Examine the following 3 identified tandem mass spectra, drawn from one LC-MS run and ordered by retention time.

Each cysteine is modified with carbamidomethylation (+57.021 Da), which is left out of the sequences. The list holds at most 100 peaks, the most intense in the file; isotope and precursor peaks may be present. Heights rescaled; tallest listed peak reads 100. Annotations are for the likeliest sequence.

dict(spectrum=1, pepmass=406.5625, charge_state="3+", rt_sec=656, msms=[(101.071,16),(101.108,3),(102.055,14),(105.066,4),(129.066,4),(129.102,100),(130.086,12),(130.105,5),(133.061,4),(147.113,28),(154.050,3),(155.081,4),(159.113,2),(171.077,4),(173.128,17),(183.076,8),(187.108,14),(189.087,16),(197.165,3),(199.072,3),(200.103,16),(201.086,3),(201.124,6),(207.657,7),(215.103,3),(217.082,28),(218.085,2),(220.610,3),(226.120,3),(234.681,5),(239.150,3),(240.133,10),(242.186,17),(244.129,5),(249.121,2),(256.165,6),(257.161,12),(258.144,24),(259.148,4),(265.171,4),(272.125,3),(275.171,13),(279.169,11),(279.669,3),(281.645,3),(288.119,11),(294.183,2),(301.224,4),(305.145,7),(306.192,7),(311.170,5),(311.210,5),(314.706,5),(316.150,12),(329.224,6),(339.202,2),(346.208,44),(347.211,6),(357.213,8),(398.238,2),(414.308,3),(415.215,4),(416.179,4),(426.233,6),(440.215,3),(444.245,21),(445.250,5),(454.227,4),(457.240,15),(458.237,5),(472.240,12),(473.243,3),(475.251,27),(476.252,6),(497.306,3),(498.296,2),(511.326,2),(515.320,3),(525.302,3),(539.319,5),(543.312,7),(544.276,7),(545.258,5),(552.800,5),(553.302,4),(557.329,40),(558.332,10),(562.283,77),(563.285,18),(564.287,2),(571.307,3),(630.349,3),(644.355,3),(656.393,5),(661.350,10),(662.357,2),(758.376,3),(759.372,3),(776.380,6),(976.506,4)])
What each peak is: 101.07 Imm-Q, 101.11 Imm-K, 102.06 Imm-E, 129.10 y1-H2O, 130.09 y1-NH3, 130.11 y1-H2O 13C, 147.11 y1, 159.11 int(VS-CO), 173.13 int(SI-CO), 183.08 int(EA-H2O), 187.11 int(VS), 189.09 int(SE-CO), 199.07 int(SE-H2O), 200.10 int(AQ), 201.09 int(EA), 201.12 int(SI), 215.10 int(DV), 217.08 int(SE), 218.09 int(SE) 13C, 242.19 b2, 257.16 y2-H2O, 258.14 y2-NH3, 259.15 y2-NH3 13C, 275.17 y2, 279.17 b5(2+), 279.67 b5(2+) 13C, 281.65 y5(2+), 288.12 int(SEA), 301.22 a3, 311.21 b3-H2O, 316.15 int(SID), 346.21 y3, 347.21 y3 13C, 415.22 int(SIDV), 416.18 int(SEAQ), 444.25 int(KSID), 445.25 int(KSID) 13C, 457.24 y4-H2O, 475.25 y4, 476.25 y4 13C, 539.32 b5-H2O, 544.28 y5-H2O, 545.26 y5-NH3, 552.80 y10(2+), 553.30 y10(2+) 13C, 557.33 b5, 558.33 b5 13C, 562.28 y5, 563.29 y5 13C, 564.29 y5 13C2, 656.39 b6, 661.35 y6, 662.36 y6 13C, 758.38 y7-H2O, 759.37 y7-H2O 13C, 776.38 y7
Top candidate: IKSIDVSEAQK (confidence 99%)
Theoretical neutral mass: 1216.6663 Da
Intensity explained: 80%
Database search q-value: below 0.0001
Observed mass: 1216.666 Da

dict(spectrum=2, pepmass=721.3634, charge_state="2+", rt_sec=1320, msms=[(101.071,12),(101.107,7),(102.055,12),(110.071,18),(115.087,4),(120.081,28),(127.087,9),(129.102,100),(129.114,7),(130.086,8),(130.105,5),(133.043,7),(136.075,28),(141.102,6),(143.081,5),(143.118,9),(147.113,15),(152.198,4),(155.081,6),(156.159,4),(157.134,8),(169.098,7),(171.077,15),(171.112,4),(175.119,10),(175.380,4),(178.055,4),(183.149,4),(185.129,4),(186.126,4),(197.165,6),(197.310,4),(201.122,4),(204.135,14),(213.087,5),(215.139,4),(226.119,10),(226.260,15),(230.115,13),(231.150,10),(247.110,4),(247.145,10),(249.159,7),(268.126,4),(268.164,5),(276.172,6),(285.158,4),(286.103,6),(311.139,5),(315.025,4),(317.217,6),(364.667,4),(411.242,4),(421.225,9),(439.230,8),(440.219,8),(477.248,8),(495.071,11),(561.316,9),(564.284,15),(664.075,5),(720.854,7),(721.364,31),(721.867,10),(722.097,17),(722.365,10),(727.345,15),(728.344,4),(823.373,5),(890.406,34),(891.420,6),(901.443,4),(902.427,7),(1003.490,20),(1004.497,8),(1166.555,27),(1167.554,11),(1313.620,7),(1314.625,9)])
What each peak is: 101.11 a1, 120.08 Imm-F, 129.10 y1-H2O, 130.09 y1-NH3, 130.11 y1-H2O 13C, 133.04 Imm-C(cam), 136.08 Imm-Y, 147.11 y1, 204.14 y2, 276.17 b2, 317.22 y3, 411.24 a3, 421.23 b3-H2O, 439.23 b3, 440.22 int(YIY), 477.25 y4, 564.28 y5, 721.36 precursor(2+), 721.87 precursor(2+) 13C, 722.37 precursor(2+) 13C2, 727.35 y6, 728.34 y6 13C, 890.41 y7, 1003.49 y8, 1004.50 y8 13C, 1166.56 y9, 1167.55 y9 13C, 1313.62 y10, 1314.63 y10 13C
Top candidate: KFYIYYSCLGK (confidence 99%)
Theoretical neutral mass: 1440.7112 Da
Intensity explained: 57%
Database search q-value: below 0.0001
Observed mass: 1440.712 Da

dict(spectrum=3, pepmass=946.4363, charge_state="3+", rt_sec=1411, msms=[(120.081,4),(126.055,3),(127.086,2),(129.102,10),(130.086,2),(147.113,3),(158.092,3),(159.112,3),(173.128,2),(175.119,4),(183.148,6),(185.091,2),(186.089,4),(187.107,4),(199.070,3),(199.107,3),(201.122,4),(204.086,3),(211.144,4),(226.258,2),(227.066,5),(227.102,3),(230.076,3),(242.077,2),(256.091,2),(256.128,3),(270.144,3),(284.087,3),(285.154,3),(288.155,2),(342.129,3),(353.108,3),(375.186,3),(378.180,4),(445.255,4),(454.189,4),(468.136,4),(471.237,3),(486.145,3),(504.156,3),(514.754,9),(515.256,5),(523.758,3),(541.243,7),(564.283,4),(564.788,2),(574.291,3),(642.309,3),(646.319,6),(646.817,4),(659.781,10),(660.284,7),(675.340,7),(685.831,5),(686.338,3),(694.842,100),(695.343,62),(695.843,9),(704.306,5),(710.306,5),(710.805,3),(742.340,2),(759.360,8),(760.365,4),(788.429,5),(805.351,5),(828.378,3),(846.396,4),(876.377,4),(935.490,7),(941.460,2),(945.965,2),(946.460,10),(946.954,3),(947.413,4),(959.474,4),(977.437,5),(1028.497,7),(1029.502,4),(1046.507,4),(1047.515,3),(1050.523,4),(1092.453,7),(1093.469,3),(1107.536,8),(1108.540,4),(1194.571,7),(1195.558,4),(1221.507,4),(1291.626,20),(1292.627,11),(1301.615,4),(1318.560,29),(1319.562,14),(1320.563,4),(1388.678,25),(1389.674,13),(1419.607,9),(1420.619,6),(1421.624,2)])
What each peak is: 129.10 y1-H2O, 130.09 y1-NH3, 147.11 y1, 201.12 y2-NH3, 230.08 b2, 270.14 int(SLS-H2O), 288.16 int(SLS), 342.13 int(PED), 375.19 int(SSVT), 378.18 y3, 471.24 b9-H2O(2+), 514.75 b10-H2O(2+), 515.26 b10-H2O(2+) 13C, 523.76 b10(2+), 541.24 y4, 564.28 b11-H2O(2+), 564.79 b11-H2O(2+) 13C, 659.78 y11(2+), 660.28 y11(2+) 13C, 704.31 y5, 710.31 y12(2+), 710.81 y12(2+) 13C, 742.34 b7-NH3, 759.36 b7, 760.37 b7 13C, 805.35 y6, 828.38 b8-H2O, 846.40 b8, 941.46 b9-H2O, 959.47 b9, 977.44 y8, 1028.50 b10-H2O, 1029.50 b10-H2O 13C, 1046.51 b10, 1047.52 b10 13C, 1092.45 y9, 1221.51 y10, 1318.56 y11, 1319.56 y11 13C, 1320.56 y11 13C2, 1419.61 y12, 1420.62 y12 13C, 1421.62 y12 13C2
Top candidate: DNSKSQVSLSVSSVTPEDTATYYCAK (confidence 90%)
Theoretical neutral mass: 2836.3073 Da
Intensity explained: 35%
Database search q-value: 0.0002
Observed mass: 2836.287 Da

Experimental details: The proteins underwent trypsin digestion. The experiment used Orbitrap Exploris 480 as its mass spectrometer.